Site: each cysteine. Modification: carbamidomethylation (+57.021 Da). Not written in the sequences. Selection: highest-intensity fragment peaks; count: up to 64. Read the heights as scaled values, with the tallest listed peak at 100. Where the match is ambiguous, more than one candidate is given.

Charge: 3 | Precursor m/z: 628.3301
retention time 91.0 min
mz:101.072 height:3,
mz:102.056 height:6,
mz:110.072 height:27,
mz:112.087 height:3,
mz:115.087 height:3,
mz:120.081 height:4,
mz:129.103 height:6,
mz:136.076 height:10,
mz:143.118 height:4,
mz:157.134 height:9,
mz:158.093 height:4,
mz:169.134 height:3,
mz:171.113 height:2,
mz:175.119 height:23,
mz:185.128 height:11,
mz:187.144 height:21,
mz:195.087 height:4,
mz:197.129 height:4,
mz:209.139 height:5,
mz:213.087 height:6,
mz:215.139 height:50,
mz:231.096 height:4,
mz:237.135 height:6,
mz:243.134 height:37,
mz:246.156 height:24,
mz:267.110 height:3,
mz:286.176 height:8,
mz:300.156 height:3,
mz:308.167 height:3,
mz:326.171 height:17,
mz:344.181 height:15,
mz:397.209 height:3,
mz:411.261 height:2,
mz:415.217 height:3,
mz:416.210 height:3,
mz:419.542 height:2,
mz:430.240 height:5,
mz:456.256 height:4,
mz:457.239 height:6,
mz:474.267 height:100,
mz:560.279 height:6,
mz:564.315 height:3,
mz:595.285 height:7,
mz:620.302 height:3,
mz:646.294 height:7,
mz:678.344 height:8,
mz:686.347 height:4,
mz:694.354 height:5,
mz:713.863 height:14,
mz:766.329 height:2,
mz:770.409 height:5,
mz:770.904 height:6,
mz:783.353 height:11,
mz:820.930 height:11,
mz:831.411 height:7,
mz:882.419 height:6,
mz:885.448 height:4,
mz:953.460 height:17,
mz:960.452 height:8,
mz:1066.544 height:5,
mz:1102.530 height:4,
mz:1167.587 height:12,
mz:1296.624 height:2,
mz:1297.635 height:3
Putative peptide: LETIAVHGGYRPDPTTR
Certainty: 0.99
Formula: C82H131N25O26 | Theoretical neutral mass: 1881.9697 Da | Error: -0.7 ppm | Share of listed intensity explained: 70% | From protein: O-acetylhomoserine aminocarboxypropyltransferase (L490_0814, A0ABR4RHG6) | Protein's organism: Bordetella bronchiseptica | Order not fixed by the main ion series: V6-H7, G8-R11, P12-D13, P14-T16
Annotated peaks: 102.056 immonium E, 110.072 immonium H, 112.087 immonium R-17, 136.076 immonium Y, 143.118 internal AV-28, 157.134 internal IA-28, 158.093 y1-17, 171.113 internal AV, 175.119 y1, 185.128 internal IA, 195.087 internal HG, 209.139 internal VH-28, 213.087 internal PD, 215.139 a2, 231.096 internal ET, 237.135 internal VH, 243.134 b2, 286.176 internal TIA, 300.156 internal PTT, 326.171 b3-18, 344.181 b3, 415.217 internal ETIA, 456.256 y4-18, 457.239 y4-17, 474.267 y4, 560.279 y10^2, 620.302 y11-17^2, 678.344 y12^2, 686.347 y6, 713.863 y13^2, 770.409 y14^2, 770.904 y14^2 isotope, 820.930 y15^2, 885.448 y16^2, 1102.530 y10-17

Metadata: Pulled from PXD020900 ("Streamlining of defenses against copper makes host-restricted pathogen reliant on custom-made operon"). The sample originates from Bordetella bronchiseptica. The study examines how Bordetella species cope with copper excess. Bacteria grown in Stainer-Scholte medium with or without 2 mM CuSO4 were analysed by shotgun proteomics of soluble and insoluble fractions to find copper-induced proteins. The peptides result from digestion with trypsin. Data acquired on Q Exactive.